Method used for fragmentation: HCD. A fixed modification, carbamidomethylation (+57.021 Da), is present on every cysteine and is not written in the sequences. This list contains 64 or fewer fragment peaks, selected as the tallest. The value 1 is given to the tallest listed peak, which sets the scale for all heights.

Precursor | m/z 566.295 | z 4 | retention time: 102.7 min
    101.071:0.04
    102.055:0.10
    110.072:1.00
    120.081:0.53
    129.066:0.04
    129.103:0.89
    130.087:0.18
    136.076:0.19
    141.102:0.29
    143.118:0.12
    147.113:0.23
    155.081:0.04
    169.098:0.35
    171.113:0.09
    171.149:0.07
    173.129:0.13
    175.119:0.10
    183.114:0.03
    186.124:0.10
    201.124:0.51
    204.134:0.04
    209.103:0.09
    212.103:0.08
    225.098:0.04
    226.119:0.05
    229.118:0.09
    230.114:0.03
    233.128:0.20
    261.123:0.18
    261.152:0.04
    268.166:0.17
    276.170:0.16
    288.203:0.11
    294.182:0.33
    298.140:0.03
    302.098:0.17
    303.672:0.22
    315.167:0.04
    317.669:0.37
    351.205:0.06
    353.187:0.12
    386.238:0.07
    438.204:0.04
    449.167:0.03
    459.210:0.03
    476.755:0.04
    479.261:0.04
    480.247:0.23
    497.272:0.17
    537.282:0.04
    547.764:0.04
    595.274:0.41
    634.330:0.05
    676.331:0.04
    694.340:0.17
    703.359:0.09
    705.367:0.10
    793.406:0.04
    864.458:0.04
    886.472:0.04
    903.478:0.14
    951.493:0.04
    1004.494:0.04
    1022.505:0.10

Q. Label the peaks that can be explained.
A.
147.11	y1 +K
294.18	y2 +F
480.25	y4 +GE
595.27	y5 +N(+0.98)
298.14	y5^2+
694.34	y6 +V
793.41	y7 +V
1022.51	y10 +GTA
169.10	b2 +PA
268.17	b3 +V
497.27	b5 +TQ
634.33	b6 +H
317.67	b6^2+
705.37	b7 +A
353.19	b7^2+
129.10	y1-H2O
130.09	y1-NH3
276.17	y2-H2O
676.33	y6-H2O
351.21	b4-H2O
479.26	b5-H2O
141.10	a2
143.12	int(AV-CO)
171.11	int(AV)
173.13	int(VT-CO)
183.11	int(VT-H2O)
186.12	int(KG)
201.12	int(VT)
209.10	int(HA)
212.10	int(TQ-H2O)
230.11	int(TQ)
233.13	int(PY-CO)
261.12	int(PY)
302.10	int(N(+0.98)GE)
449.17	int(N(+0.98)GEF)
101.07	imm. Q
102.06	imm. E
110.07	imm. H
120.08	imm. F
136.08	imm. Y

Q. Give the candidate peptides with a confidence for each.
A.
  PAVTQHAPYFKGTAVVN(+0.98)GEFK, 0.99

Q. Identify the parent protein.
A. Thioredoxin-dependent peroxide reductase, mitochondrial (PRDX3, P30048), residues 63 to 83.

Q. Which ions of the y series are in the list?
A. y1, y2, y4, y5, y6, y7 and y10.

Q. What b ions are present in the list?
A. b2, b3, b5, b6 and b7.

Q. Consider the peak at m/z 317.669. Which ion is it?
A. At m/z 317.669 the ion is b6^2+, which denotes the first 6 residues (PAVTQH), charge 2+.